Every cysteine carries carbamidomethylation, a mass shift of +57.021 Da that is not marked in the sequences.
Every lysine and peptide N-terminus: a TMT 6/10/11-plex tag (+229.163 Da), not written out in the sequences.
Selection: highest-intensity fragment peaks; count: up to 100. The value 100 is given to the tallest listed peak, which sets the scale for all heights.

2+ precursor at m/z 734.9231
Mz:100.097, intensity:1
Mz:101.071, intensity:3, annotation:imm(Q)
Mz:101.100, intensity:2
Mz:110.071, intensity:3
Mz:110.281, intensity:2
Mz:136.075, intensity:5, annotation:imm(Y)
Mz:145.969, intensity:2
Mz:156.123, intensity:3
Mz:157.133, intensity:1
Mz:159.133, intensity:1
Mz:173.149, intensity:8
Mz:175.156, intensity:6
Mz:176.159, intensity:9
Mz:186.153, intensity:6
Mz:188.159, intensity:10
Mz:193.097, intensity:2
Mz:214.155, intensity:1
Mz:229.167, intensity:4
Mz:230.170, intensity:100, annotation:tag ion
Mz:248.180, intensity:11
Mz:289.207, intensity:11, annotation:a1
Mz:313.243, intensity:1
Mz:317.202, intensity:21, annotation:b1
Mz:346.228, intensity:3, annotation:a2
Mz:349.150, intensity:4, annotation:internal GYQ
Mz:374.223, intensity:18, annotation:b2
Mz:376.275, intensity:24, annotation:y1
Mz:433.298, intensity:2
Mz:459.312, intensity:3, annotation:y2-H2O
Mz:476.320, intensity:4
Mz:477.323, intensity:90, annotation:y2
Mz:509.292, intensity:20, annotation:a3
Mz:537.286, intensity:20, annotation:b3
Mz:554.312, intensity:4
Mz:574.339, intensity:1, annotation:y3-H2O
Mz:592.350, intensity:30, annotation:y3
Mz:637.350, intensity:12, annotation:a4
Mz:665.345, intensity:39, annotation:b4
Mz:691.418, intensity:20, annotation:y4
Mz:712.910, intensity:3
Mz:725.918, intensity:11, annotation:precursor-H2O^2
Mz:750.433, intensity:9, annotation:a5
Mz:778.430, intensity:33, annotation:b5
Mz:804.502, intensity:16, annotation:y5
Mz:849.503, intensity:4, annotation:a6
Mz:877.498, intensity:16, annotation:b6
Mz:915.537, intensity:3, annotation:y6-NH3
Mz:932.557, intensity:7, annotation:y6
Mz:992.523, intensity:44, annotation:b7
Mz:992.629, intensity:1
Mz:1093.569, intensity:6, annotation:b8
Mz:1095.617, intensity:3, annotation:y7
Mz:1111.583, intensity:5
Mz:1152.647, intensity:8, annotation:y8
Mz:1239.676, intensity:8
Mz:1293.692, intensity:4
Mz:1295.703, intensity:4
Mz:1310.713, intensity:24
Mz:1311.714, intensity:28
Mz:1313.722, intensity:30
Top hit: SGYQLVDTK
How sure: near certain
Could also be: none in contention
Molecular formula: C60[13C]8H111N13[15N]2O20; Mass error: -1.5 ppm; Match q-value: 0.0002; Protein: Endoplasmin (HSP90B1, A0A669BCF4); Organism: Oreochromis niloticus

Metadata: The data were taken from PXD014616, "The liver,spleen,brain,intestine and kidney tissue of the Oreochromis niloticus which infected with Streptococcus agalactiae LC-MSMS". The sample originates from Oreochromis niloticus niloticus. Experimental condition: fraction: 10. The peptides come from proteins digested with trypsin. Mass spectrometer Q Exactive, fragmentation HCD.